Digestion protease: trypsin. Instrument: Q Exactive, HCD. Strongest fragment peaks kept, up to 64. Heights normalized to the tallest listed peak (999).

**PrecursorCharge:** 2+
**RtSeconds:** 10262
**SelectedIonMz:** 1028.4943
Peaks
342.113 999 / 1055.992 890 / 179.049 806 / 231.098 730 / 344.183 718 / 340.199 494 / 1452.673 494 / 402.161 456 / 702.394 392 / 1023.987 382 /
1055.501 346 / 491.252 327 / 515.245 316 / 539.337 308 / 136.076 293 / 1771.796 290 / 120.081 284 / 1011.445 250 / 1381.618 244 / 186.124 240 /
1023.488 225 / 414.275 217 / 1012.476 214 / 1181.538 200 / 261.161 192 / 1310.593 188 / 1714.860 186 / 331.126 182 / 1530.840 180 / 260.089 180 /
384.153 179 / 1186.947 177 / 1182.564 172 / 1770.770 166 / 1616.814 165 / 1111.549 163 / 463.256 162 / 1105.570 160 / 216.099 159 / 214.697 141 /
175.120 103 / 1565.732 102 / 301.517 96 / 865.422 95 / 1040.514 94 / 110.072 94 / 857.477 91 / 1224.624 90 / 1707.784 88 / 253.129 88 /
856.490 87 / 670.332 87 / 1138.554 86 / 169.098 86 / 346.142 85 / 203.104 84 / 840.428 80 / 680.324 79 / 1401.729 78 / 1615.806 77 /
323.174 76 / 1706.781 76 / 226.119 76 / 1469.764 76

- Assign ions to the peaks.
  y_2: 342.11
y_1: 179.05
b_2: 231.10
b_3: 344.18
y_13: 1452.67
b_4: 491.25
immonium Y: 136.08
immonium F: 120.08
y_8: 1011.45
y_12: 1381.62
y_10: 1181.54
int LF: 261.16
y_11: 1310.59
b_16: 1714.86
a_4: 463.26
y_14: 1565.73
immonium H: 110.07
a_2: 203.10
b_15: 1615.81

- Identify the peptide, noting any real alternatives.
  TELFIAAEGIHTGQFVYC[Carbamidomethyl] (99%)

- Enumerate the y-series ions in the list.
  y1, y2, y8, y10, y11, y12, y13 and y14.

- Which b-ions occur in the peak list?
  b2, b3, b4, b15 and b16.

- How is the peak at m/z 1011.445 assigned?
  You are looking at y_8 at m/z 1011.445, which corresponds to the last 8 residues (HTGQFVYC), charge 1+.